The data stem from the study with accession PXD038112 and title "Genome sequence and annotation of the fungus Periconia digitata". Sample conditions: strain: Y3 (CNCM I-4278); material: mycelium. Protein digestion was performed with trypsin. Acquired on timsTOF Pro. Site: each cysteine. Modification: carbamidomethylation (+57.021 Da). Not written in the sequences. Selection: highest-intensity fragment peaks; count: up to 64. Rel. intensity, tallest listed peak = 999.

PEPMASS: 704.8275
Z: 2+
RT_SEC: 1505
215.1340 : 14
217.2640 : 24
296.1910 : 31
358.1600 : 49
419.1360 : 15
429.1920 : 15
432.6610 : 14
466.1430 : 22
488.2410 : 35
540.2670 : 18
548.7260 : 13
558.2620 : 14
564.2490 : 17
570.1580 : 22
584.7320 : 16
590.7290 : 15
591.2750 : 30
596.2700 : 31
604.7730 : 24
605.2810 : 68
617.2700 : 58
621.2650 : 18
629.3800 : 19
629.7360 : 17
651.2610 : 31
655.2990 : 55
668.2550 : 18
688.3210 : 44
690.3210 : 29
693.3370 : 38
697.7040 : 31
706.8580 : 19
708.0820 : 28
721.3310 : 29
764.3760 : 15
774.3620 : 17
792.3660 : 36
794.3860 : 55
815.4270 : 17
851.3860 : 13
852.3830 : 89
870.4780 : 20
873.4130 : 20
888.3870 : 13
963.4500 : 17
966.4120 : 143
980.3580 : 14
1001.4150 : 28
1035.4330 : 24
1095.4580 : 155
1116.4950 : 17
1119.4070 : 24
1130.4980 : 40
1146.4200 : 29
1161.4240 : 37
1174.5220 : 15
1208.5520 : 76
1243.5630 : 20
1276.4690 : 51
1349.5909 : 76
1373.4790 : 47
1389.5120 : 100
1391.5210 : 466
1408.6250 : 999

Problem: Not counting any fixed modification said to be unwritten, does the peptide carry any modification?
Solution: Modifications to report: none.

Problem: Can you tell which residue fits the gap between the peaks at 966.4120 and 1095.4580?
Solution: Spacing 129.0460 -> glutamate (E), residue mass 129.0426.

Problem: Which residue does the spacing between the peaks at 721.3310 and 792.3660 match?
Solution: The gap comes to 71.0350. The residue that fits is alanine (A), residue mass 71.0371.

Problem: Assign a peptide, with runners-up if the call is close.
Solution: VTLEDYAEDPTR - near certain, 99%

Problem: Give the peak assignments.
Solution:
296.1910,b3-H2O
488.2410,y4
540.2670,b5-H2O
596.2700,y10-NH3(2+)
604.7730,y10(2+)
655.2990,y11(2+)
688.3210,y6
721.3310,b6
764.3760,a7
774.3620,b7-H2O
792.3660,b7
851.3860,y7
966.4120,y8
1095.4580,y9
1208.5520,y10

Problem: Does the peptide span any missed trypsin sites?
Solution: Missed sites: 0.

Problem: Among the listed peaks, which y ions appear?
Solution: y4, y6, y7, y8, y9, y10 and y11.

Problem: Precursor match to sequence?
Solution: Calculated m/z: 704.8332; error: -8.0 ppm.

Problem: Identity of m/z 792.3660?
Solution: You are looking at b7 at m/z 792.3660, which corresponds to the first 7 residues (VTLEDYA), charge 1+.